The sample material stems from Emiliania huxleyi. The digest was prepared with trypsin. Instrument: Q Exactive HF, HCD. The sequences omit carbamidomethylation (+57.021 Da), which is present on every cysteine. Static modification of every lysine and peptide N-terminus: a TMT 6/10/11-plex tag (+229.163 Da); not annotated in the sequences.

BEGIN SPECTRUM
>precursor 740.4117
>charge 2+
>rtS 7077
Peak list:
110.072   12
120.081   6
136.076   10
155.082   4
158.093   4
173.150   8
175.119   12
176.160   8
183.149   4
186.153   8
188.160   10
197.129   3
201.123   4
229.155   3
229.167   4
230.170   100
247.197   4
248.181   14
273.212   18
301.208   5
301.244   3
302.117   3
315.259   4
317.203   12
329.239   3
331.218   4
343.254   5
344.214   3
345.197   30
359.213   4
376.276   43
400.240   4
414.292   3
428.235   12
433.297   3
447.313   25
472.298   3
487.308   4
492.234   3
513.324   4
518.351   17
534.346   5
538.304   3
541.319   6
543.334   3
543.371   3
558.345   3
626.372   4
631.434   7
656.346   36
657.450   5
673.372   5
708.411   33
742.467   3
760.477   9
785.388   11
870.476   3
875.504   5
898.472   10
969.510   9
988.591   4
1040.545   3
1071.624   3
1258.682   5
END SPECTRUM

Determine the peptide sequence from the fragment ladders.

Precursor m/z = 740.4117, charge = 2+, neutral mass = 1478.809 Da.

y series (read from the C-terminus; start 19.018, water plus a proton):
y1 376.276: +357.258 = K(+229.16)
y2 447.313: +71.037 = A
y3 518.351: +71.038 = A
y4 631.434: +113.083 = L/I
y5 760.477: +129.043 = E
y6 875.504: +115.027 = D
y7 988.591: +113.087 = L/I
Gap between the last y ion and the whole peptide (MH+): 491.23 = perhaps D + M(+15.99), or M + M, after taking off the terminal +229.16 (order unknown)

With a proton (1.007) as the starting point, the b ladder from the N-terminus reads:
b1 345.197: +344.190 = D with the terminal +229.16
b2 492.234: +147.037 = M(+15.99)

Record: peptide DM(ox)LDELAAK, matched; mass 1478.806 Da, calculated. The mass differences alone cannot distinguish L from I.

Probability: 0.99
Fragment ions: 230.170 whole tag, 317.203 a1, 345.197 b1, 376.276 y1, 428.235 b2-CH4SO, 447.313 y2, 492.234 b2, 518.351 y3, 541.319 b3-CH4SO, 631.434 y4, 656.346 b4-CH4SO, 708.411 precursor-CH4SO++, 742.467 y5-H2O, 760.477 y5, 785.388 b5-CH4SO, 875.504 y6, 898.472 b6-CH4SO, 969.510 b7-CH4SO, 988.591 y7, 1040.545 b8-CH4SO, 1071.624 y8-CH4SO